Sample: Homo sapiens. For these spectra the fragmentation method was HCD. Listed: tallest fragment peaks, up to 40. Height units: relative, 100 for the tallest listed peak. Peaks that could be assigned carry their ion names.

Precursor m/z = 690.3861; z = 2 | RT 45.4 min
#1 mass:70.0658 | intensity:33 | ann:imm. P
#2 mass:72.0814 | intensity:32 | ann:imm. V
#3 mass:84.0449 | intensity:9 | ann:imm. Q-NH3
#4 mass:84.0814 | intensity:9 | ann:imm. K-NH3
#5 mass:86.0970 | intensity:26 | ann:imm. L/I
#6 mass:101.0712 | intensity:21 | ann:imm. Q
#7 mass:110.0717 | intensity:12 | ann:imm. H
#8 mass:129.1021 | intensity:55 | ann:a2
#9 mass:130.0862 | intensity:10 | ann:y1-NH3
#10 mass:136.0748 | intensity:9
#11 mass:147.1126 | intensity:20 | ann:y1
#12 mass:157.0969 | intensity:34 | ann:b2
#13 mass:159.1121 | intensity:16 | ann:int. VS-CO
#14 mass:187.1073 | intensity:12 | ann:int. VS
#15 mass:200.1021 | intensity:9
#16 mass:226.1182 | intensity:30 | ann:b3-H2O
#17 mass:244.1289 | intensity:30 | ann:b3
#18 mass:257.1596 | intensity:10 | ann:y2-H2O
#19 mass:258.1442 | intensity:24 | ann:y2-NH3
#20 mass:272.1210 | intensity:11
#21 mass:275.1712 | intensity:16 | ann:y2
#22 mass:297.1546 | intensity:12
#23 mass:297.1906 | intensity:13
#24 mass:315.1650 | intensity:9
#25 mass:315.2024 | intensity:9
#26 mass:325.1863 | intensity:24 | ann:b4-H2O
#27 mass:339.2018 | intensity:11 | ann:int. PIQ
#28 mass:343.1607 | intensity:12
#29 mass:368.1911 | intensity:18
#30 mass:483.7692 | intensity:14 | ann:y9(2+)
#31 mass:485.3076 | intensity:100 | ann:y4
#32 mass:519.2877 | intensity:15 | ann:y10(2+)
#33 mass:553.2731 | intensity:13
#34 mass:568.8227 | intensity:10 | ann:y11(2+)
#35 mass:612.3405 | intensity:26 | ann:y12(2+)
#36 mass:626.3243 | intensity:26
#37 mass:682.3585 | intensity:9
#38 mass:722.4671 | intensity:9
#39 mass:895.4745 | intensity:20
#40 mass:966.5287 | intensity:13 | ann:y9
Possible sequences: {"GVSVAASSHVPIQK": "99%"}
Error: +0.6 ppm; Explained intensity: 77%; Bonds covered: 7 of 13; Protein's organism: Homo sapiens; Observed mass: 1378.758 Da; Order not fixed by the main ion series: G1-V2, A6-V10, P11-I12